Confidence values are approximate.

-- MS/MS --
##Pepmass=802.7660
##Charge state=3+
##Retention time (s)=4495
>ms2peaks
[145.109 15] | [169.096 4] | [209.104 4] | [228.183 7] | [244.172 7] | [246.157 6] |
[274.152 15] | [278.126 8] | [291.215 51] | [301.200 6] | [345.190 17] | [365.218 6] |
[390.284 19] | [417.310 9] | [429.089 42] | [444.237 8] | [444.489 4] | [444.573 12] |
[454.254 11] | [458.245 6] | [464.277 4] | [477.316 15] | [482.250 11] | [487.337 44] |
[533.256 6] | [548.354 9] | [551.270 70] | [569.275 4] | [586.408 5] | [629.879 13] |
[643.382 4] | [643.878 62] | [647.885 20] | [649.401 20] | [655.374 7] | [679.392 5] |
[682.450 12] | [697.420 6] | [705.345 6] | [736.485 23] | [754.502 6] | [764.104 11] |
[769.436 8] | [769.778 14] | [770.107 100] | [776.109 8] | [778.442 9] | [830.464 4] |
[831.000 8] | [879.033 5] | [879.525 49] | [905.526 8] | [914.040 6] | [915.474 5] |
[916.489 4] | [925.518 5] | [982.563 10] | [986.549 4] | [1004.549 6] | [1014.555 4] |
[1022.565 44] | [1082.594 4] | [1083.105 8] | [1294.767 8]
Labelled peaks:
y1: 291.215
y2: 390.284
y3: 477.316
y4: 548.354
y5: 649.401
y6: 778.442
y7: 925.518
y8: 1022.565
y9: 1294.767
y9^2: 647.885
y10^2: 697.420
y13^2: 831.000
y14^2: 879.525
b1: 274.152
b2: 345.190
b3: 482.250
y8-18: 1004.549
y15-98^2: 914.040
y16-98^2: 982.563
b4-98: 551.270
b6-98: 705.345
b8-98: 915.474
b8-98^2: 458.245
b9-98: 1014.555
b10-98^2: 643.878
b13-98^2: 830.464
a1: 246.157
a3: 454.254
precursor-98^3: 770.107
internal AH: 209.104
internal PGPL: 365.218
internal PGPLVK(itraq4): 736.485
intact tag: 145.109
b8-98 13C: 916.489
Suggested sequence: (itraq4)-EAHS(ph)PGPLVK(itraq4)PFETASVK(itraq4)
Assignment confidence: confident
Elemental formula: C98[13C]9H173N25[15N]3O32P; Calculated monoisotopic mass: 2405.2721 Da; Precursor mass error: +1.7 ppm; Source protein: Homeobox protein MSX-2 (MSX2, P35548); Location: 88-105; Residues the ladder does not order: G6-L8

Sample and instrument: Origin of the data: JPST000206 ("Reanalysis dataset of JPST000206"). Sample species: Homo sapiens. Experimental condition: strain: HCT116; material: cells; extract: IMAC phosphopeptide enrichment; itraq mix: metastatic clone (116, 117) and non-metastatic parent clone (114, 115). The sample was digested using trypsin. Mass spectrometer used: LTQ Orbitrap Velos.